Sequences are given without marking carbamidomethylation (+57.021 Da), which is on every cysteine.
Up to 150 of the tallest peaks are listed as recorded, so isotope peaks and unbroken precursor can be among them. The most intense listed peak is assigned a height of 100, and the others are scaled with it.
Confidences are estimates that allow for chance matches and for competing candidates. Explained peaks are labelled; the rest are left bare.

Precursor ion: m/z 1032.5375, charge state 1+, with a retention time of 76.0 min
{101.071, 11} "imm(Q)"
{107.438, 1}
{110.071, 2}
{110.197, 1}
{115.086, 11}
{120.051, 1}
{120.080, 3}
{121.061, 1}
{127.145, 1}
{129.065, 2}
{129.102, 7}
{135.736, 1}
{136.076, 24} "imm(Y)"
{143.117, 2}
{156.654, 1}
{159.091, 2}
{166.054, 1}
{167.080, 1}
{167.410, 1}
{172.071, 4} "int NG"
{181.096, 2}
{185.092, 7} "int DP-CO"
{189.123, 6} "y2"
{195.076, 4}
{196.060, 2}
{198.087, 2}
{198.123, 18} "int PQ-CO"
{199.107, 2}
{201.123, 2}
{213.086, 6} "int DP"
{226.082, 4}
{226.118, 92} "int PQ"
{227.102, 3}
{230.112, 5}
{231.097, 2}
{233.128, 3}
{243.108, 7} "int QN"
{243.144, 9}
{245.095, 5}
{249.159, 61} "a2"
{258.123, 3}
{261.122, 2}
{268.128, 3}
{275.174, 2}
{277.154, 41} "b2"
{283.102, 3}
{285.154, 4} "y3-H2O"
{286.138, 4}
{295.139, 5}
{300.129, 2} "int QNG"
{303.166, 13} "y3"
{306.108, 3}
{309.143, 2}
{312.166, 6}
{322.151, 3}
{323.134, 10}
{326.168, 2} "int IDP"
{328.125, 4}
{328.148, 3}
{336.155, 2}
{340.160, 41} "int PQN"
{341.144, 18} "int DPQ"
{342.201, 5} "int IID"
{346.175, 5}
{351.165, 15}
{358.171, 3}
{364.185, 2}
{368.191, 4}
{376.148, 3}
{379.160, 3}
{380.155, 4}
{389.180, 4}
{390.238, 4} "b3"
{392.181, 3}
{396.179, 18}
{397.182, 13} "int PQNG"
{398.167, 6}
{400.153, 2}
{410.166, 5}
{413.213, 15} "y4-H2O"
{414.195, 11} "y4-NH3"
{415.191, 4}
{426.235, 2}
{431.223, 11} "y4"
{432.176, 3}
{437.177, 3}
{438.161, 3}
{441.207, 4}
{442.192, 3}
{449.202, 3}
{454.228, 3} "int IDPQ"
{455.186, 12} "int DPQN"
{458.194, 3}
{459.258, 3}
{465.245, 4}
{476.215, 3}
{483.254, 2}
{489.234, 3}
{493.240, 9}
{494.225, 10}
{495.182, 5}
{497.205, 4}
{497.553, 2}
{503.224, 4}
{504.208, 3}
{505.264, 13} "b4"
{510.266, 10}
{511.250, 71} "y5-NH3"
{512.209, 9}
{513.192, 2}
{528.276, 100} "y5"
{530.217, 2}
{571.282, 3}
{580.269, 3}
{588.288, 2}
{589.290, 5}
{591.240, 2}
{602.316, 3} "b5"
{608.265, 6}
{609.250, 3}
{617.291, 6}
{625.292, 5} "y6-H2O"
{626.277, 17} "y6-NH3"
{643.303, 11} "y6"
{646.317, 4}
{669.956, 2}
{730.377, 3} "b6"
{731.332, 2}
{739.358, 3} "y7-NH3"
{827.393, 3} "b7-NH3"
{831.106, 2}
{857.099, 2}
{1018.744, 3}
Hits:
1. YIIDPQNGL - almost certain
Modifications: none | Calculated monoisotopic mass: 1031.5288 Da | Mass error: +1.4 ppm | Intensity explained: 64% | From protein: SNF-related serine/threonine-protein kinase (SNRK, Q9NRH2) | Protein positions: 664-672 | Measured neutral mass: 1031.530 Da | Residues whose order the peaks leave open: Y1-I2, G8-L9

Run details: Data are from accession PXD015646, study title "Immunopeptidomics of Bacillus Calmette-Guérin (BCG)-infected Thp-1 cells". Experimental condition: organism: Homo sapiens infected with Mycobacterium bovis BCG; strain: THP-1; material: macrophage-like cells (PMA-differentiated); treatment: infection with BCG-GFP; extract: HLA class I-bound peptides (W6/32 immunoprecipitation); fraction: pooled even HPLC fractions. No enzymatic digestion preceded the measurement of these peptides. The mass spectrometer was Orbitrap Fusion Lumos.